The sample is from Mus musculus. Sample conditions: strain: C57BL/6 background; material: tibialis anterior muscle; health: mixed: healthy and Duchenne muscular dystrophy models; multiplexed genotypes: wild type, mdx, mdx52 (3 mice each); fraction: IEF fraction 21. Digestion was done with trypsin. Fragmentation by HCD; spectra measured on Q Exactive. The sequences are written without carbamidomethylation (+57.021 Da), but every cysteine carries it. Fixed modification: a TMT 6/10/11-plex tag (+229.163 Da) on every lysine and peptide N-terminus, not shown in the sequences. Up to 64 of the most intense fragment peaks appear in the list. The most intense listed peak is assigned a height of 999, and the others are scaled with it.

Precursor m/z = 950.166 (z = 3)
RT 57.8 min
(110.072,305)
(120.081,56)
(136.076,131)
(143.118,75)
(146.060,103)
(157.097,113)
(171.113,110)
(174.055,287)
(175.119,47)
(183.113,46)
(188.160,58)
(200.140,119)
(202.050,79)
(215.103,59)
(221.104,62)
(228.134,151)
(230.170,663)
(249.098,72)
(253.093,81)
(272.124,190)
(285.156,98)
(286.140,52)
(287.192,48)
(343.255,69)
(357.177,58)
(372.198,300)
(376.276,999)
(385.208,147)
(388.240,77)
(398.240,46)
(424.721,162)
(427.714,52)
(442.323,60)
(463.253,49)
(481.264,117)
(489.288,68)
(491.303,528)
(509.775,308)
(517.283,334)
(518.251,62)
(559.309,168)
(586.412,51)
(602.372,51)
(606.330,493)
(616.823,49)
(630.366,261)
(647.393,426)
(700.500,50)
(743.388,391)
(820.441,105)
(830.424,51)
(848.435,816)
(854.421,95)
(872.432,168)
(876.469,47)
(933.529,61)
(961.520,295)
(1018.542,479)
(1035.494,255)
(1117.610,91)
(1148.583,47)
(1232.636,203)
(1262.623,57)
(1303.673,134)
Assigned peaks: y(1) +K (376.276), y(2) +D (491.303), y(3) +D (606.330), y(4) +H (743.388), y(4) 2+ (372.198), y(5) +E (872.432), y(6) +Y (1035.494), y(6) 2+ (518.251), y(7) +I (1148.583), y(8) +N (1262.623), b(1) +G (287.192), b(2) +T (388.240), b(3) +E (517.283), b(4) +L (630.366), b(5) +W(+31.99) (848.435), b(6) +L (961.520), b(7) +G (1018.542), b(8) +V (1117.610), b(9) +D (1232.636), b(10) +A (1303.673), y(5)-H2O (854.421), y(5)-H2O 2+ (427.714), b(5)-H2O (830.424), a(3) (489.288), a(4) (602.372), a(5) (820.441), a(6) (933.529), LG-CO internal (143.118), GV internal (157.097), LG internal (171.113), LN-CO internal (200.140), VD internal (215.103), LN internal (228.134), HD internal (253.093), GVD internal (272.124), GLN internal (285.156), VDA internal (286.140), DALG internal (357.177), LGVD internal (385.208), LGLN internal (398.240), Imm-H (110.072), Imm-Y (136.076), tag ion (230.170)
Possible identities: {"GTELW(+31.99)LGVDALGLNIYEHDDK": "90%"}
Elemental formula: C122[13C]8H200N28[15N]2O41 | Calculated mass: 2847.4696 Da | Explained intensity: 79% | Bond coverage: 18 of 20 | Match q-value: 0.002 | Species: Mus musculus | Neutral mass: 2847.476 Da | Order not shown by the fragments: L11-L13